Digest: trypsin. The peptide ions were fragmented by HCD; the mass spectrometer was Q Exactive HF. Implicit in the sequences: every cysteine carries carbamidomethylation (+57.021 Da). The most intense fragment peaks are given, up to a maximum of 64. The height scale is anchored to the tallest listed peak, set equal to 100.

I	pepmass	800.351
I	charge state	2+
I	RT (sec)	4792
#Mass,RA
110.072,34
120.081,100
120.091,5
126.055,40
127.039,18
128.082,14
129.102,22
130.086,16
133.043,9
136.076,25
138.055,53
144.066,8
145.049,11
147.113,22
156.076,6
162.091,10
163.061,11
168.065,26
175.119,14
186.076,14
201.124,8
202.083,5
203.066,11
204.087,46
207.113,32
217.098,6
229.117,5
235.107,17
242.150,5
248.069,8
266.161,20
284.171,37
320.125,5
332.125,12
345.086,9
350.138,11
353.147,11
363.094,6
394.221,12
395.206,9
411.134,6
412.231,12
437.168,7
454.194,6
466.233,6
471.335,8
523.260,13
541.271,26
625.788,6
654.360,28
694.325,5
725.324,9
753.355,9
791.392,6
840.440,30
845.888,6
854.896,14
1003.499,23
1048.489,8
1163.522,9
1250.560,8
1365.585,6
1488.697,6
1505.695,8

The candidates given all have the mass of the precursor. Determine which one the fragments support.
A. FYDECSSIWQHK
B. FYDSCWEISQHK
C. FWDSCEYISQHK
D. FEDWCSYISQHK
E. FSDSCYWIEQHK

Answer E: FSDSCYWIEQHK.

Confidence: 0.99
Fragment ions: 147.113 (y(1) +K), 284.171 (y(2) +H), 412.231 (y(3) +Q), 541.271 (y(4) +E), 654.360 (y(5) +I), 840.440 (y(6) +W), 1003.499 (y(7) +Y), 1163.522 (y(8) +C), 1250.560 (y(9) +S), 625.788 (y(9) 2+), 1365.585 (y(10) +D), 235.107 (b(2) +FS), 350.138 (b(3) +D), 437.168 (b(4) +S), 129.102 (y(1)-H2O), 130.086 (y(1)-NH3), 266.161 (y(2)-H2O), 394.221 (y(3)-H2O), 395.206 (y(3)-NH3), 523.260 (y(4)-H2O), 217.098 (b(2)-H2O), 332.125 (b(3)-H2O), 207.113 (a(2)), 203.066 (internal SD), 248.069 (internal SC), 345.086 (internal DSC-H2O), 363.094 (internal DSC), 411.134 (internal SCY), 110.072 (imm(H)), 120.081 (imm(F)), 133.043 (imm(C(cam))), 136.076 (imm(Y))